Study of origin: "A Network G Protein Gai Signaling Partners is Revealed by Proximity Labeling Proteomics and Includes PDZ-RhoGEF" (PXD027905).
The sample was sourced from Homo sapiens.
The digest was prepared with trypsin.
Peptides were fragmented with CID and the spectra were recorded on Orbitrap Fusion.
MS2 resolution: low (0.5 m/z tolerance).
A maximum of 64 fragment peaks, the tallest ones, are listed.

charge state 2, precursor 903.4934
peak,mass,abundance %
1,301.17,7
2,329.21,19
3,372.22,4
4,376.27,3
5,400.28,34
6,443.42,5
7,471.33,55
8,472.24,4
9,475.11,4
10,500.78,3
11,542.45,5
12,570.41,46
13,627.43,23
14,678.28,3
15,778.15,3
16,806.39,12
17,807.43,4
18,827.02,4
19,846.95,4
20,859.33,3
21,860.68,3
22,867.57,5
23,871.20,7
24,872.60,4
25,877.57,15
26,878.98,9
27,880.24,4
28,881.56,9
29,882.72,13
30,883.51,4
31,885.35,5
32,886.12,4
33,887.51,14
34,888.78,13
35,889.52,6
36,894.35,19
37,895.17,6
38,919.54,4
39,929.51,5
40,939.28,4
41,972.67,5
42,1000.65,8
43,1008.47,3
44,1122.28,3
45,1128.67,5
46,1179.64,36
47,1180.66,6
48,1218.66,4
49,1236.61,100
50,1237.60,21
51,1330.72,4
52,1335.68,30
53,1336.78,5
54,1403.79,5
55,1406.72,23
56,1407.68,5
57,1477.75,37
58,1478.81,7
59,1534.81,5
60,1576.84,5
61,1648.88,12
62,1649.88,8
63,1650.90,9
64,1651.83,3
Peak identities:
1236.61	y11
471.33	b3
570.41	b4
1477.75	y14
1179.64	y10
400.28	b2
1335.68	y12
1406.72	y13
627.43	b5
1237.60	y11 isotope
894.35	parent-H2O++
329.21	b1
887.51	b7
806.39	y7
1000.65	b8
301.17	a1
1478.81	y14 isotope
1180.66	y10 isotope
1534.81	b13
1403.79	b12
1336.78	y12 isotope
1407.68	y13 isotope
1128.67	b9
443.42	a3
972.67	a8
542.45	a4
919.54	y8
472.24	b3 isotope
372.22	a2
1218.66	y11-H2O
807.43	y7 isotope
678.28	y6
Best candidate: (+229.16)-VAAVGPYIQSSTMPR
Confidence: high, 99%
Formula: C77[13C]4H133N20[15N]O23S; Theoretical neutral mass: 1804.9708 Da; Error: +0.8 ppm; Backbone bonds with an ion: 10 of 14; Source protein: Apoptosis-stimulating of p53 protein 2 (TP53BP2, Q13625); Taxon: Homo sapiens